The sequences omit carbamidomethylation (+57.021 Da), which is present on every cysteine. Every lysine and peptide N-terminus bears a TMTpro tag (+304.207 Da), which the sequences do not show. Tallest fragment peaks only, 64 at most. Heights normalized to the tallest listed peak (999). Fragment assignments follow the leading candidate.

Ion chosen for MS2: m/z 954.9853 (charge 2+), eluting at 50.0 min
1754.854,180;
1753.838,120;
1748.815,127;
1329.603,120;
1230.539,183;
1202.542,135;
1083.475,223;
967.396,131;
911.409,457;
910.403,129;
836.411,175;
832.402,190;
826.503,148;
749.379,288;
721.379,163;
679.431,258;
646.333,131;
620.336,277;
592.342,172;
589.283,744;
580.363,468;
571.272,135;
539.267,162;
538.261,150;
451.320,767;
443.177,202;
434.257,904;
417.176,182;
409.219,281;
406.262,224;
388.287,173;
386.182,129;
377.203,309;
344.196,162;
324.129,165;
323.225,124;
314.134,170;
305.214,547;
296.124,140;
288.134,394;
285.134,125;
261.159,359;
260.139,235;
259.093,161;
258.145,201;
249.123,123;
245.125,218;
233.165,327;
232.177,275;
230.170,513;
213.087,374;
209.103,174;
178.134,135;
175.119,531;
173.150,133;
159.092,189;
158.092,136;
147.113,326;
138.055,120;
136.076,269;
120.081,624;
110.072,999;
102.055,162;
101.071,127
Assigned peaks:
  451.320 y1
  580.363 y2
  679.431 y3
  826.503 y4
  434.257 b1
  620.336 b2
  749.379 b3
  836.411 b4
  1083.475 b6
  1230.539 b7
  1329.603 b8
  406.262 a1
  592.342 a2
  721.379 a3
  1202.542 a7
  102.055 imm(E)
  120.081 imm(F)
  159.092 imm(W)
  305.214 cleaved tag
Possible sequences: {"EWESSCFVEK": "99%"}
Mods: only the fixed ones | Elemental formula: C73[13C]14H131N15[15N]4O26S | Calculated mass: 1907.9584 Da | Precursor error: -1.3 ppm | Matched intensity: 35% | Backbone bonds with an ion: 8 of 9 | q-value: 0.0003 | Source protein: Proteasome activator complex subunit 4 (PSME4, Q14997) | Location: 1262-1271 | Protein's organism: Homo sapiens | Neutral mass: 1907.956 Da

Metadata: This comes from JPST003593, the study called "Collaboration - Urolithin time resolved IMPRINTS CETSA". Sample: Homo sapiens. Time-resolved IMPRINTS-CETSA was used to profile changes in protein thermal stability and abundance in HEK293 cells treated with urolithin. Cells from three biological replicates treated with DMSO or urolithin for 30 min, 2 h, 6 h and 12 h were heated and multiplexed with TMT16 labels, and each multiplex was fractionated before LC-MS. Conditions of this sample: strain: HEK293; material: cells; fraction: 8. Protease for the digest: trypsin. Recorded with HCD fragmentation (instrument: Q Exactive).